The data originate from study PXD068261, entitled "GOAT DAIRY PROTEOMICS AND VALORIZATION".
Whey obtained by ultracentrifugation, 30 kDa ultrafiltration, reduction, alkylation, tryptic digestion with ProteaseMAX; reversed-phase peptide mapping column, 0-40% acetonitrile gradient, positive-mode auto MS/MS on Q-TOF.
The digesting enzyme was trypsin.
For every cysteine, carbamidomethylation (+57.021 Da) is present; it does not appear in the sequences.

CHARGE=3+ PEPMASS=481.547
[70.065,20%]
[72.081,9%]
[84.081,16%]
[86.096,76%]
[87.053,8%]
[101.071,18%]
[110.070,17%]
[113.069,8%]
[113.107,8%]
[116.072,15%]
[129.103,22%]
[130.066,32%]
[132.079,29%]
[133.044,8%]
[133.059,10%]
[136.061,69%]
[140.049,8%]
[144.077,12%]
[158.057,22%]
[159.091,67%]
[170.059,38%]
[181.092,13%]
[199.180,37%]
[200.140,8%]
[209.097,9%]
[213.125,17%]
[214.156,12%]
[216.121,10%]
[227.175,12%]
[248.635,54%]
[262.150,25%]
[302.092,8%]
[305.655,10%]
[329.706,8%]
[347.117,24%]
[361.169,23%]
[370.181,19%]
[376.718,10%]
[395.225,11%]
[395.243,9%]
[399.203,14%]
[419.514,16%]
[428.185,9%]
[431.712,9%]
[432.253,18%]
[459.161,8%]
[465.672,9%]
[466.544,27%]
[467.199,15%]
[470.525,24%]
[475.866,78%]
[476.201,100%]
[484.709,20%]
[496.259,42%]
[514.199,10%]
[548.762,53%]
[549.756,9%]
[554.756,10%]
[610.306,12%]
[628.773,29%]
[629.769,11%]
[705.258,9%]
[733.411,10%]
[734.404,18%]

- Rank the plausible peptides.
  WCKDDQNPHSR 0.99

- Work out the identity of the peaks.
  y(8)-NH3++	476.20
prec-NH3+++	475.87
immonium W	159.09
y(4)++	248.64
y(9)++	548.76
y(4)	496.26
y(10)++	628.77
y(2)	262.15
b(2)	347.12
y(6)-NH3++	361.17
y(8)++	484.71
immonium P	70.07
immonium Q	101.07
immonium H	110.07
y(10)+++	419.51
immonium K-NH3	84.08
y(3)	399.20
y(5)	610.31
b(8)-NH3++	514.20
y(5)++	305.66
b(7)-NH3++	465.67
b(5)	705.26
immonium C(cam)	133.04